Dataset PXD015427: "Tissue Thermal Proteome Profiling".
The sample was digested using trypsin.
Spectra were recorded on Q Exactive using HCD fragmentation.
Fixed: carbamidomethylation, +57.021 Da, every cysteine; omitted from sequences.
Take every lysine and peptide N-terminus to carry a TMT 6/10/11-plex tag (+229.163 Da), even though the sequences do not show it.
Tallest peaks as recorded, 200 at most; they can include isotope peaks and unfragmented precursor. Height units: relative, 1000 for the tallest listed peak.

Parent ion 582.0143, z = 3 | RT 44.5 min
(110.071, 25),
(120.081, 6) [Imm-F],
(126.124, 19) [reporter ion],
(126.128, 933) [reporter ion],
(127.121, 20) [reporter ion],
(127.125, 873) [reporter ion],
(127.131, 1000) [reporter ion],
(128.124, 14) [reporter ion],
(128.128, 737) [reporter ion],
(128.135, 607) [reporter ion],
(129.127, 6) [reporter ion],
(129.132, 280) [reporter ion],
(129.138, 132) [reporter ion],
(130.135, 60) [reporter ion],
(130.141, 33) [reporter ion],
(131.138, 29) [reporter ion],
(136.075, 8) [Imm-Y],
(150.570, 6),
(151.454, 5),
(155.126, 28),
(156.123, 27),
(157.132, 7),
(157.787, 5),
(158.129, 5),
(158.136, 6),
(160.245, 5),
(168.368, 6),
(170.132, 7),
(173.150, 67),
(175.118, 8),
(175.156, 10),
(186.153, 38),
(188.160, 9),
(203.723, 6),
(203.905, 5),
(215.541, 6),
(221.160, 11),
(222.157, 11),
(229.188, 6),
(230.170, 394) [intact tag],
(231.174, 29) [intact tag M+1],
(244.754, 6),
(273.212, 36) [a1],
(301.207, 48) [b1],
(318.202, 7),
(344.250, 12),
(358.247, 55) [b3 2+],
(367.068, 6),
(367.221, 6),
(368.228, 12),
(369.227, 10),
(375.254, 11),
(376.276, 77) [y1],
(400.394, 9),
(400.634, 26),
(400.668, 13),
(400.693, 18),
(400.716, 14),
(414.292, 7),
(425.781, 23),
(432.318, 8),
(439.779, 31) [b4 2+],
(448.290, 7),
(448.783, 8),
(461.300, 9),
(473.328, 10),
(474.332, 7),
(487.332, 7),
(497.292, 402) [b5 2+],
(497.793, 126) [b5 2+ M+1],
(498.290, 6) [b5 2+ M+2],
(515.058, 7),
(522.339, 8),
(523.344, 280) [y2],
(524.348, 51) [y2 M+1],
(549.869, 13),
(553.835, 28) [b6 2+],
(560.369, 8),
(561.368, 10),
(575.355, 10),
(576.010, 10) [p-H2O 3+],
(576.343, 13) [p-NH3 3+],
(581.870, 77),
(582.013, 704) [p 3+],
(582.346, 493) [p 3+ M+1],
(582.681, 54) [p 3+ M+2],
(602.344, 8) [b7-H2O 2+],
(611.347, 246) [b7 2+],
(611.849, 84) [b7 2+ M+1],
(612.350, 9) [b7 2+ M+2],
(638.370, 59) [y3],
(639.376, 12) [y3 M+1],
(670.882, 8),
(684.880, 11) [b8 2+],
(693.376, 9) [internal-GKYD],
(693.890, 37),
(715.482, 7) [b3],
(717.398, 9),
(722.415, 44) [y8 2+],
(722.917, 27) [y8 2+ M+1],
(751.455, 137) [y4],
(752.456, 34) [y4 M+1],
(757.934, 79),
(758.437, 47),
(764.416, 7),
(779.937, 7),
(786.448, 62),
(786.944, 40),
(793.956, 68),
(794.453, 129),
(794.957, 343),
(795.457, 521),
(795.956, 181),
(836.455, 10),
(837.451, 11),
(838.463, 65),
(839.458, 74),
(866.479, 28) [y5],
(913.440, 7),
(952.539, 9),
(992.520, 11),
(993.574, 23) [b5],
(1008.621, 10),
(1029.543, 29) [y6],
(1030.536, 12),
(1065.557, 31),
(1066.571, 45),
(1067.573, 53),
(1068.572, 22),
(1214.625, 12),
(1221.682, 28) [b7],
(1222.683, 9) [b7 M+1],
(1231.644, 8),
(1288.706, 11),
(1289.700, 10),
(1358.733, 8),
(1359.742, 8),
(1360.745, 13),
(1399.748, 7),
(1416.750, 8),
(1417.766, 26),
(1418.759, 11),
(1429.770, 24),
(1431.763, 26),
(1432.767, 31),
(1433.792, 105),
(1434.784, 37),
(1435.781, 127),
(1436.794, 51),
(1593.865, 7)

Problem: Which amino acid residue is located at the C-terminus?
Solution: Lysine, symbol K.

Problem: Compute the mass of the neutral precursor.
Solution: 1743.021 Da, where the mass equals 3 times (m/z − 1.00728).

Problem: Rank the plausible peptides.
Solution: AGKYDLDFK
Est. probability: 99%

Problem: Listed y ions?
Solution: y1, y2, y3, y4, y5, y6 and y8.

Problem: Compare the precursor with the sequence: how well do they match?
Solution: The calculated m/z equals 582.0131; accordingly, the error equals +2.0 ppm.

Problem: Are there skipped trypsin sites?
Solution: 1, namely after K3.

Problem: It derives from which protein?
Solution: Alpha-enolase (Eno1, P04764), residues 254 to 262; it is shared, with other genes numbering 3.